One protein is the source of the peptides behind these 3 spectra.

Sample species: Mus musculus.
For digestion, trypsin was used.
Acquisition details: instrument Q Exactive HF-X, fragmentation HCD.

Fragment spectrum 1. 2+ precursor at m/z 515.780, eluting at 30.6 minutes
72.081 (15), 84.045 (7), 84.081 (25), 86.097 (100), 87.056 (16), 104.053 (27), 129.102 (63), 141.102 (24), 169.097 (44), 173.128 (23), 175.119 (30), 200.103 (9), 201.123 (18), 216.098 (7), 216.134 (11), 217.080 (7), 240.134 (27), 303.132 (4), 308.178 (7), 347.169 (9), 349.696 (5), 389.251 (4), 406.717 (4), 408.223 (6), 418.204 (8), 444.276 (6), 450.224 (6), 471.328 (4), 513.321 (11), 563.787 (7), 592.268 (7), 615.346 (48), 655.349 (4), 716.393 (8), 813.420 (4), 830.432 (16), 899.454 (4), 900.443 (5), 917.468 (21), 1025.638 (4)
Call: ISNTPELTR (99%)
Annotated peaks:
86.10 → imm. L/I
615.35 → y(5)
175.12 → y(1)
173.13 → a(2)
917.47 → y(8)
201.12 → b(2)
87.06 → imm. N
830.43 → y(7)
716.39 → y(6)
308.18 → y(5)(2+)
216.10 → internal NT
84.05 → imm. E-H2O
349.70 → y(6)-H2O(2+)
900.44 → y(8)-NH3
406.72 → y(7)-H2O(2+)
899.45 → y(8)-H2O
303.13 → internal SNT
389.25 → y(3)

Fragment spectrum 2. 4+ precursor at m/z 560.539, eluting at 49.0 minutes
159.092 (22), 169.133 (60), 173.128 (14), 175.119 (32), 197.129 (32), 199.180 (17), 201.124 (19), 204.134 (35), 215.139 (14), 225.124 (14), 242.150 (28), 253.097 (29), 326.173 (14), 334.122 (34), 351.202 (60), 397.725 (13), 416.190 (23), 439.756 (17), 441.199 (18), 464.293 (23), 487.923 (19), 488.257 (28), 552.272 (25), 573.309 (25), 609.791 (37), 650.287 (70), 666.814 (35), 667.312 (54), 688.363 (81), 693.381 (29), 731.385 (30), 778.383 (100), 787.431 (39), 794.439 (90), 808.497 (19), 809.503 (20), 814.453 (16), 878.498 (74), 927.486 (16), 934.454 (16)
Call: SGRDFSKPVEDNISDKIFGK (99%)
Annotated peaks:
778.38 → b(7)
794.44 → y(7)
650.29 → b(6)
351.20 → y(3)
169.13 → internal PV-CO
667.31 → b(12)(2+)+i
609.79 → b(11)(2+)
666.81 → b(12)(2+)
204.13 → y(2)
197.13 → internal PV
731.39 → y(13)(2+)
488.26 → y(13)(3+)+i
552.27 → b(10)(2+)
416.19 → b(4)
464.29 → y(4)
201.12 → internal IS
487.92 → y(13)(3+)
441.20 → internal PVED
173.13 → internal IS-CO
326.17 → internal PVE
397.73 → y(7)(2+)

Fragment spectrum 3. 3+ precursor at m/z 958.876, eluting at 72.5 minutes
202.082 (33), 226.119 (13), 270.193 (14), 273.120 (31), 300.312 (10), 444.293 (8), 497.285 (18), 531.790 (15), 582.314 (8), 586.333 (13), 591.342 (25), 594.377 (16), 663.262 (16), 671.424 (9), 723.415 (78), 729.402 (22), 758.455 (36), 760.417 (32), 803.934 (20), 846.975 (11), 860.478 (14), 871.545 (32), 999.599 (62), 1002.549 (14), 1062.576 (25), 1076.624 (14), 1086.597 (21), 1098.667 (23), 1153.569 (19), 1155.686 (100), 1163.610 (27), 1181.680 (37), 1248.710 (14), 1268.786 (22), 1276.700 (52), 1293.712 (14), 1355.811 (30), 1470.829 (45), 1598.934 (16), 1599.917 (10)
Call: RLPQVEPGNATLKDSLGVQLSNLGIVR (99%)
Annotated peaks:
1155.69 → y(11)
723.42 → b(6)
999.60 → y(9)
1276.70 → b(12)
1470.83 → y(14)
1181.68 → y(23)-H2O(2+)
758.46 → y(7)
202.08 → internal SN
760.42 → b(14)(2+)
871.55 → y(8)
1355.81 → y(13)
1163.61 → b(11)
1062.58 → b(10)
1098.67 → y(10)
1268.79 → y(12)
803.93 → b(15)(2+)
594.38 → b(5)
1598.93 → y(15)
531.79 → b(10)(2+)
860.48 → b(16)(2+)
1076.62 → y(21)(2+)
1248.71 → a(12)
270.19 → b(2)
1002.55 → b(19)(2+)
226.12 → internal PQ
671.42 → y(6)
582.31 → b(11)(2+)
444.29 → y(4)

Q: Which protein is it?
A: Breast cancer type 1 susceptibility protein homolog (Brca1, P48754).